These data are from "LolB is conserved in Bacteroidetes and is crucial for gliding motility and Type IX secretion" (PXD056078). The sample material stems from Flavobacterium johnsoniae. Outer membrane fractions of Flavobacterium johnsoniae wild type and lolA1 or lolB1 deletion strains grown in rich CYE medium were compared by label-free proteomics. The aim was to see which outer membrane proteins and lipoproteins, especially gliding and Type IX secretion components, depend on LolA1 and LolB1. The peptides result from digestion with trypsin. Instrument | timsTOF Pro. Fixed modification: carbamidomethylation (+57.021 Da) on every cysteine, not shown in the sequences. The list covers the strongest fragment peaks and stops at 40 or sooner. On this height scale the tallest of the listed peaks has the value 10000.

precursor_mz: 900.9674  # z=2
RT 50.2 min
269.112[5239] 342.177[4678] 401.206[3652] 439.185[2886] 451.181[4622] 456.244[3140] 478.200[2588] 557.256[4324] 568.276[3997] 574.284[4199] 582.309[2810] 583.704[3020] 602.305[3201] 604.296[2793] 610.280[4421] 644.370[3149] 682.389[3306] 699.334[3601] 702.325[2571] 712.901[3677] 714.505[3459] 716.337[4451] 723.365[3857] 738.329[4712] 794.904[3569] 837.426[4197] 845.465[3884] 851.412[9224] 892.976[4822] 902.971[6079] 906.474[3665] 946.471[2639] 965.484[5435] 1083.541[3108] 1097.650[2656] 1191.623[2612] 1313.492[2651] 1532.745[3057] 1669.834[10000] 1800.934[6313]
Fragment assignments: y_2 +YS = 269.112; y_6 = 610.280; y_7 +I = 723.365; b_7 = 738.329; b_8 +I = 851.412; b_11 +INI = 1191.623; internal NIN = 342.177
Plausible peptides: {"SSYITGEIININGGIYS": "90%"}
Mods: none | Formula: C80H125N19O28 | Mass error: +14.5 ppm | Backbone bonds with an ion: 5 of 16 | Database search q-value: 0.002